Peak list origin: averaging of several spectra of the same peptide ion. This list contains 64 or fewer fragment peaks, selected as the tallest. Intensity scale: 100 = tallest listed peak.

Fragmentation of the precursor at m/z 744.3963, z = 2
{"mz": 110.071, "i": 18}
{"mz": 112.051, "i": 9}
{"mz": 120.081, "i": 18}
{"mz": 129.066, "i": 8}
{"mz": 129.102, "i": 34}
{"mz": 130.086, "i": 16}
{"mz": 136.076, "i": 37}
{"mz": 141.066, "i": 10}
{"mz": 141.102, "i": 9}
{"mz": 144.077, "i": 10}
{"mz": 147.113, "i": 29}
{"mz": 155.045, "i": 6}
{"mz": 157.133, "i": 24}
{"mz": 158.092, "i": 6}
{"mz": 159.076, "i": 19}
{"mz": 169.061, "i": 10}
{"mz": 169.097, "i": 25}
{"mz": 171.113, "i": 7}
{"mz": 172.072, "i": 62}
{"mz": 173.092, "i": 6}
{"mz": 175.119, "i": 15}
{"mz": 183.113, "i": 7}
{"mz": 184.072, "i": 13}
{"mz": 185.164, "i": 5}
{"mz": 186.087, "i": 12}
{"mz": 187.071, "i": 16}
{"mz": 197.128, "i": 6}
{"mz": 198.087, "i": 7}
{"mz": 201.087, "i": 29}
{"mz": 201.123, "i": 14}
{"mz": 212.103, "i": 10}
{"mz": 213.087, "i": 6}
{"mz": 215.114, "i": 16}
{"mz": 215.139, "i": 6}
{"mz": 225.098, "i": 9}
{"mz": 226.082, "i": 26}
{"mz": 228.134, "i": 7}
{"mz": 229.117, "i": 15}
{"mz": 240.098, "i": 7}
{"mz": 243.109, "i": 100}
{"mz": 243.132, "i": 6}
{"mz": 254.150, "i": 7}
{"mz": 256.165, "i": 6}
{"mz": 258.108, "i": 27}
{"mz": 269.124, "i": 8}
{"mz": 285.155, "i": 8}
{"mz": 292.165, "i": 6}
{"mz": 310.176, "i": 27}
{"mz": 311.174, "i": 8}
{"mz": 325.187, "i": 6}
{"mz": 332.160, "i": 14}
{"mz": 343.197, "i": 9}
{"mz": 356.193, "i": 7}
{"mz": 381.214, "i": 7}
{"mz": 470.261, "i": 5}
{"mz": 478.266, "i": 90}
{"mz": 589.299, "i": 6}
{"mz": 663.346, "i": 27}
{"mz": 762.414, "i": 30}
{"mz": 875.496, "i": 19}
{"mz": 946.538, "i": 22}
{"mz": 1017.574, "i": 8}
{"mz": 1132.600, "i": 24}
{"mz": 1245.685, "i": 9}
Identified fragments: 129.066 internal-GA, 129.102 y1-H2O, 130.086 y1-NH3, 136.076 Imm-Y, 141.102 internal-PA-CO, 144.077 a2, 147.113 y1, 155.045 b2-NH3, 158.092 internal-GQ-CO, 159.076 internal-N[+0.9840]A-CO, 169.097 internal-PA, 172.072 b2, 186.087 internal-GQ, 187.071 internal-N[+0.9840]A, 201.123 internal-LN[+0.9840]-CO, 215.114 a3, 225.098 b3-H2O, 226.082 b3-NH3, 229.117 internal-LN[+0.9840], 243.109 b3, 256.165 internal-AAI, 258.108 internal-N[+0.9840]AA, 285.155 internal-VGQ, 292.165 y2-H2O, 310.176 y2, 311.174 y2 M+1, 332.160 internal-PAY, 356.193 b4, 381.214 y3, 478.266 y4, 589.299 y5-NH3, 663.346 y6, 762.414 y7, 875.496 y8, 946.538 y9, 1017.574 y10, 1132.600 y11, 1245.685 y12
Proposed sequence: NGALN[+0.9840]AAIVGQPAYK 0.99
Molecular formula: C66H106N18O21
Calculated mass: 1486.7780 Da
Protein's organism: Escherichia coli
Residues the ladder does not order: N1-G2, G10-Q11

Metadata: In terms of species, the sample is from Escherichia coli. Fragmentation: HCD.